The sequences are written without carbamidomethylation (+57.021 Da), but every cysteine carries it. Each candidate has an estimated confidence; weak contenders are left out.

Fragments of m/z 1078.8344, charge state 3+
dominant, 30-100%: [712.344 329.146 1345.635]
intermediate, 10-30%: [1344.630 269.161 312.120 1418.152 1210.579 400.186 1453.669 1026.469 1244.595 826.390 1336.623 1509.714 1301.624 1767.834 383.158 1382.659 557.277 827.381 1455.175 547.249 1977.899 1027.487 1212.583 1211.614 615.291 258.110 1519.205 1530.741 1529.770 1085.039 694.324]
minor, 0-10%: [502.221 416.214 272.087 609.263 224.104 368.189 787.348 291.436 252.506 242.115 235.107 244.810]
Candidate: AQEAFSNGDFDTALTHFTAAIEANPGSAMLH, probability 90%
Explained intensity: 65%
Backbone bonds with an ion: 13 of 30
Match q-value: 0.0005
Specificity: one end was not made by the enzyme
Order taken from the database: A1-E3, S6-L14, T15-H16, T18-A19, A20-I21, E22-A23, G26-A28, L30-H31
Peak annotations: 224.104 (internal PGS-H2O); 235.107 (internal FS); 242.115 (internal PGS); 258.110 (internal QE); 269.161 (y2); 312.120 (b3-NH3); 329.146 (b3); 383.158 (b4-NH3); 400.186 (b4); 547.249 (b5); 557.277 (internal PGSAML); 615.291 (y6); 694.324 (y7-H2O); 712.344 (y7); 787.348 (b8-H2O); 826.390 (y8); 1026.469 (y10); 1210.579 (y12); 1344.630 (y26 2+); 1382.659 (y14); 1418.152 (b28 2+); 1453.669 (y28 2+); 1529.770 (y15); 1767.834 (y17)

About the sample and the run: The proteins had been digested by trypsin. Fragmentation = HCD.